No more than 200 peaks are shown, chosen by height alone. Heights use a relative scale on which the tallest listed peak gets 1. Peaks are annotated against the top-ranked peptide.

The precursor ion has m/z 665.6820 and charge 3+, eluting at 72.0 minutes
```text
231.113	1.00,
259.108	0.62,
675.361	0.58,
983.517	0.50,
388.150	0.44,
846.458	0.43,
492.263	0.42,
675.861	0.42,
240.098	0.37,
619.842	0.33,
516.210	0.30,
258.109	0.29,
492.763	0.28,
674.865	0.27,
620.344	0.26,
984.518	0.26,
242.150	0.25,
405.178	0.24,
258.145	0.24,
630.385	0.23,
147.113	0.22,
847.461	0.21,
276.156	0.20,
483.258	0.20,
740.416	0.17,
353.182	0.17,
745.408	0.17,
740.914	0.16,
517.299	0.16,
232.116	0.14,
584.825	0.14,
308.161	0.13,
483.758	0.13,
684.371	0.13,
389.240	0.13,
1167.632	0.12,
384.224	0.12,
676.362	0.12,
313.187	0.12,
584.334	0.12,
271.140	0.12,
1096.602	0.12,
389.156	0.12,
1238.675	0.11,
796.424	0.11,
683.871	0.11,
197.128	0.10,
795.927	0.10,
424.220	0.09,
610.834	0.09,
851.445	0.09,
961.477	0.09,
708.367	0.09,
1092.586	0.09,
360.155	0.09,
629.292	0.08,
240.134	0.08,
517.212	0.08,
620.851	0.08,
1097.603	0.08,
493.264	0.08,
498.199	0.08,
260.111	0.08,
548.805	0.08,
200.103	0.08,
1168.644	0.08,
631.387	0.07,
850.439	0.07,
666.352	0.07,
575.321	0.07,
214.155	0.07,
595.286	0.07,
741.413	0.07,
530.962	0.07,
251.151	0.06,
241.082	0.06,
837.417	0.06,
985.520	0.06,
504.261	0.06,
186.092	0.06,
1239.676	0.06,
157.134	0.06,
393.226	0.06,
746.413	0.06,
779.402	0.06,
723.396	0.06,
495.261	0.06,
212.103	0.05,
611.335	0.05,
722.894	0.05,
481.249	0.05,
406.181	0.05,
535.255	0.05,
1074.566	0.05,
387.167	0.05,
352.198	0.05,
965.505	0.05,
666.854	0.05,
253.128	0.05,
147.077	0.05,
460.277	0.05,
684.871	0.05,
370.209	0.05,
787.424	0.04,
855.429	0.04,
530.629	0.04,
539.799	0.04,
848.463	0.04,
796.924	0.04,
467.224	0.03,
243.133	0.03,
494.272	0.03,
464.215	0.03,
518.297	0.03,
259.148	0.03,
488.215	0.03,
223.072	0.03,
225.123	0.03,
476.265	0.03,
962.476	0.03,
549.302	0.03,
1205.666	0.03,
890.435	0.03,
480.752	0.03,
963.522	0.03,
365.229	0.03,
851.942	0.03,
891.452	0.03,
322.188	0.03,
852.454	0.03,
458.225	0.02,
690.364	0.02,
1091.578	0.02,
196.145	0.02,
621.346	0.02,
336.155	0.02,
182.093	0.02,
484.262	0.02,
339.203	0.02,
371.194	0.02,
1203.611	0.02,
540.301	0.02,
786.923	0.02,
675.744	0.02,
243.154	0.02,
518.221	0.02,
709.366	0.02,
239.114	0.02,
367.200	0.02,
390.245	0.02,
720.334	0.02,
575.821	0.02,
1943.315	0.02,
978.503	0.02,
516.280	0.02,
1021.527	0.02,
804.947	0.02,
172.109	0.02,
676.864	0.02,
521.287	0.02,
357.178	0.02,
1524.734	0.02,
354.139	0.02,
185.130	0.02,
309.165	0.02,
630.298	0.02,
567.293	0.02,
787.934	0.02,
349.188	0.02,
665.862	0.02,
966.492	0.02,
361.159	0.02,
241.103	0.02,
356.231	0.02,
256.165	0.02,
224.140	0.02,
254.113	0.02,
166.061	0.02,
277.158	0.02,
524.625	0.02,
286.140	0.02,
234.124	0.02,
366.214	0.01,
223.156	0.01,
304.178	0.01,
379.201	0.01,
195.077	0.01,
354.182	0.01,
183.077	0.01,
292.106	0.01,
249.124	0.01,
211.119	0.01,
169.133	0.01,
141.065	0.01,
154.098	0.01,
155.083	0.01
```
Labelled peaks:
147.11  y1
157.13  AI-28 internal
172.11  QA-28 internal
185.13  AI internal
200.10  QA internal
211.12  HT-28 internal
214.16  QL-28 internal
223.16  IH-28 internal
225.12  LE-18 internal
231.11  a2
232.12  a2 isotope
239.11  HT internal
240.10  EQ-18 internal
241.10  EQ-18 internal isotope
242.15  QL internal
243.13  LE internal
243.15  QL internal isotope
251.15  IH internal
256.17  AAI internal
258.11  EQ internal
258.15  y2-18
259.11  b2
259.15  y2-18 isotope
260.11  b2 isotope
271.14  QAA internal
276.16  y2
277.16  y2 isotope
286.14  DLG internal
313.19  LQA internal
322.19  AIH internal
352.20  IHT internal
353.18  EQL-18 internal
354.14  HTD internal
354.18  EQL-18 internal isotope
357.18  DLGA internal
360.16  a3
361.16  a3 isotope
370.21  QLQ internal
371.19  EQL internal
384.22  LQAA internal
387.17  FEQ-18 internal
388.15  b3
389.16  b3 isotope
389.24  y3
390.25  y3 isotope
393.23  AAIH internal
405.18  FEQ internal
406.18  FEQ internal isotope
460.28  y4
467.22  IHTD internal
483.26  y9-18^2+
483.76  y9-18^2+ isotope
484.26  y9-18^2+ 2nd isotope
488.22  a4
492.26  y9^2+
492.76  y9^2+ isotope
493.26  y9^2+ 2nd isotope
498.20  b4-18
516.21  b4
517.21  b4 isotope
517.30  y5
518.30  y5 isotope
539.80  y10-18^2+
540.30  y10-18^2+ isotope
548.81  y10^2+
549.30  y10^2+ isotope
575.32  y11-18^2+
575.82  y11-18^2+ isotope
610.83  y12-18^2+
611.34  y12-18^2+ isotope
619.84  y12^2+
620.34  y12^2+ isotope
629.29  b5
630.30  b5 isotope
630.39  y6
631.39  y6 isotope
674.87  y13-18^2+
675.36  y13-17^2+
675.86  y13-17^2+ isotope
676.36  y13-17^2+ 2nd isotope
676.86  y13-17^2+ 3rd isotope
683.87  y13^2+
684.37  y13^2+ isotope
684.87  y13^2+ 2nd isotope
740.42  y14^2+
740.91  y14^2+ isotope
741.41  y14^2+ 2nd isotope
745.41  y7
746.41  y7 isotope
795.93  y15-17^2+
796.42  y15-17^2+ isotope
796.92  y15-17^2+ 2nd isotope
846.46  y8
847.46  y8 isotope
848.46  y8 2nd isotope
965.51  y9-18
966.49  y9-17
983.52  y9
984.52  y9 isotope
985.52  y9 2nd isotope
1096.60  y10
1097.60  y10 isotope
1167.63  y11
1168.64  y11 isotope
1238.68  y12
1239.68  y12 isotope
Best match: [-17.0265]-QFEQLQAAIHTDLGALEK
Assignment confidence: 99%
PTMs: cyclisation to pyroglutamate on the N-terminus
Theoretical neutral mass: 1994.0109 Da
Share of listed intensity explained: 80%
Precursor neutral mass: 1994.024 Da
Order not shown by the fragments: Q1-F2

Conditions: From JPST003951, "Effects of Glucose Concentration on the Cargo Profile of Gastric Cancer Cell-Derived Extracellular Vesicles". This one is from Mus musculus. Sample conditions: strain: GAN-KP gastric cancer cells; material: extracellular vesicles from conditioned medium. Protein digestion was performed with trypsin. Note that the instrument was Q Exactive.